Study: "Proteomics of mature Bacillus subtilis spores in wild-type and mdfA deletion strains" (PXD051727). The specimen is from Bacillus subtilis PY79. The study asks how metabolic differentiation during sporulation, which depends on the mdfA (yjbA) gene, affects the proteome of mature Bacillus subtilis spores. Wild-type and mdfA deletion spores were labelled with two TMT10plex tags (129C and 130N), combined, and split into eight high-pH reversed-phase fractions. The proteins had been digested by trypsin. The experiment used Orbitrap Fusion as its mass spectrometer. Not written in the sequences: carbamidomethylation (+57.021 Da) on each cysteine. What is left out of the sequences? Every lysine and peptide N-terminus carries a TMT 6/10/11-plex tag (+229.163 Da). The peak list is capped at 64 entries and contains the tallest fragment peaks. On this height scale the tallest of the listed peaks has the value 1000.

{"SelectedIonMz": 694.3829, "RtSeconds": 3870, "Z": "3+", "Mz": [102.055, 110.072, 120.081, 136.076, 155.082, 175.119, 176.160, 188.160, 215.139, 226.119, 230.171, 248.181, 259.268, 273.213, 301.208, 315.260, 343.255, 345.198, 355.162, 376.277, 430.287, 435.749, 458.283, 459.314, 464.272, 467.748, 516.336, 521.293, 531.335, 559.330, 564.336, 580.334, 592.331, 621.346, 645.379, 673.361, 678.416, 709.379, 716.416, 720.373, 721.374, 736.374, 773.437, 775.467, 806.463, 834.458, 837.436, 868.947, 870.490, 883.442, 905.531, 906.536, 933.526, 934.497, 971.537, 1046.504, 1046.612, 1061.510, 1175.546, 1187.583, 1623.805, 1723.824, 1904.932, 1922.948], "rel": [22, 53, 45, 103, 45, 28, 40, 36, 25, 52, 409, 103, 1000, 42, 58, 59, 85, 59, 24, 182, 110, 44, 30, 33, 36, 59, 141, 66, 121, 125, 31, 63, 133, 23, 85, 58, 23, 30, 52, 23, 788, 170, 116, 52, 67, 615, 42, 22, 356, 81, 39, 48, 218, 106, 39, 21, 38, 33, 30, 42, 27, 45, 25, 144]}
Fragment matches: 376.277 [y1 +K], 580.334 [y3 +GM[Oxidation]], 709.379 [y4 +E], 837.436 [y6 +GA], 934.497 [y7 +P], 467.748 [y7²⁺], 301.208 [b1 +A], 464.272 [b2 +Y], 521.293 [b3 +G], 592.331 [b4 +A], 721.374 [b5 +E], 834.458 [b6 +L], 933.526 [b7 +V], 1046.612 [b8 +L], 459.314 [y2-CH4SO], 516.336 [y3-CH4SO], 645.379 [y4-CH4SO], 716.416 [y5-CH4SO], 773.437 [y6-CH4SO], 870.490 [y7-CH4SO], 435.749 [y7-CH4SO²⁺], 971.537 [y8-CH4SO], 273.213 [a1], 564.336 [a4], 806.463 [a6], 905.531 [a7], 226.119 [internal PGA], 355.162 [internal PGAE], 102.055 [immonium E], 136.076 [immonium Y], 230.171 [tag ion]
Candidate: AYGAELVLTPGAEGM[Oxidation]K
Confidence: 0.99
Chemical formula: C87[13C]8H155N19[15N]2O28S | Intensity explained: 59% | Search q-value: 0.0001 | Source protein: Cysteine synthase (cysK, P37887)